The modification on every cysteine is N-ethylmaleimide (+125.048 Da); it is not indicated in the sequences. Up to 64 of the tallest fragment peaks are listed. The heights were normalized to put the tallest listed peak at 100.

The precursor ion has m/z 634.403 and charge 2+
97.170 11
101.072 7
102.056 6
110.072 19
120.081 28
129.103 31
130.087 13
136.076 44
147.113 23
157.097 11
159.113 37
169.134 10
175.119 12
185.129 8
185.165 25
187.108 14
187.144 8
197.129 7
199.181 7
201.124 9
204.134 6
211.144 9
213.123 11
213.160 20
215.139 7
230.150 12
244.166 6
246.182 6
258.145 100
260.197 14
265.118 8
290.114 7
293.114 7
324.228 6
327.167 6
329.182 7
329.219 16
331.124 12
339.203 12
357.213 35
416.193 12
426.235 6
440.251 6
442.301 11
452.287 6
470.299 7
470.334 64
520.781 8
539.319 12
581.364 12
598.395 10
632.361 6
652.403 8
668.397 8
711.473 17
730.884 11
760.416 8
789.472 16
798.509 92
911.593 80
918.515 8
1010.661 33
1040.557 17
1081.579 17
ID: SGIVLSIQPIIK, probability 99%
PTMs: none
Molecular formula: C59H106N14O16
Calculated monoisotopic mass: 1266.7911 Da
Backbone bonds with an ion: 8 of 11
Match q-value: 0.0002
Protein: Disco-interacting protein 2 (DIP2, Q9W0S9)
Protein positions: 1247-1258
Organism: Drosophila melanogaster
Measured neutral mass: 1266.791 Da
Stretches of unproven order: S1-I3, P9-I10
Labelled peaks:
101.072,immonium Q
129.103,y1-H2O
130.087,y1-NH3
147.113,y1
185.165,int. IV-CO
201.124,int. LS
211.144,int. PI
213.160,int. IV
230.150,a3
258.145,b3
260.197,y2
324.228,int. PII
329.182,int. SIQ
329.219,a4
339.203,b4-H2O
357.213,b4
426.235,int. SIQP
442.301,a5
452.287,b5-H2O
470.299,b5
470.334,y4
539.319,b6-H2O
581.364,y5-NH3
598.395,y5
652.403,b7-H2O
711.473,y6
798.509,y7
911.593,y8
1010.661,y9

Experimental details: organism=Drosophila melanogaster. For digestion, trypsin was used. Instrument = Q Exactive Plus; fragmentation = HCD.